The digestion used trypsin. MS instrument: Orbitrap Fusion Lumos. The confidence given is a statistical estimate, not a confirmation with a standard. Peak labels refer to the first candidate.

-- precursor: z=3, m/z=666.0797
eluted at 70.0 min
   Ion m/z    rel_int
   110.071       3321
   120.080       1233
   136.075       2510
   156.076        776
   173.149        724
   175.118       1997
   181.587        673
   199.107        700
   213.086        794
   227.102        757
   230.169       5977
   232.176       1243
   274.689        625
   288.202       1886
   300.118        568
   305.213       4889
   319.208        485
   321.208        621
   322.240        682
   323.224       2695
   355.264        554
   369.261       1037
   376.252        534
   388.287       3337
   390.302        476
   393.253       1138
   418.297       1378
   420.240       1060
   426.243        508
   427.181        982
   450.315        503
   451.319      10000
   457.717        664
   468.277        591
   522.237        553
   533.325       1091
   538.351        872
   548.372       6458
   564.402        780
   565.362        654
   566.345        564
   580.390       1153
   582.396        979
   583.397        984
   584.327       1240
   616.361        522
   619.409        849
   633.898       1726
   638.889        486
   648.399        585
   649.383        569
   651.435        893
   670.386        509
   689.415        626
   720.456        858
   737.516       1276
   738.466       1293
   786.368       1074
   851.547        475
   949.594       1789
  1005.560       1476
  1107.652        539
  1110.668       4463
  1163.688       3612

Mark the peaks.
y2 2+ 274.689; whole tag 305.213; b1 2+ 369.261; int. PDVD 427.181; y1 451.319; y2 548.372; y3 619.409; b6 2+ 638.889; b7 2+ 689.415; y4 720.456; b1 737.516; b3 949.594; b5 1163.688

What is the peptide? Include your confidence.
(+304.21)-K(+304.21)PDVDITAPK(+304.21) (99%)

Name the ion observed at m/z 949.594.
At m/z 949.594: b3, corresponding to the first 3 residues (KPD), charge 1+.

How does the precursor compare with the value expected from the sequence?
Against the calculated m/z of 666.0801, the error is -0.7 ppm.

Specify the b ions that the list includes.
b1, b3, b5, b6 and b7.

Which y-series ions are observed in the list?
y1, y2, y3 and y4.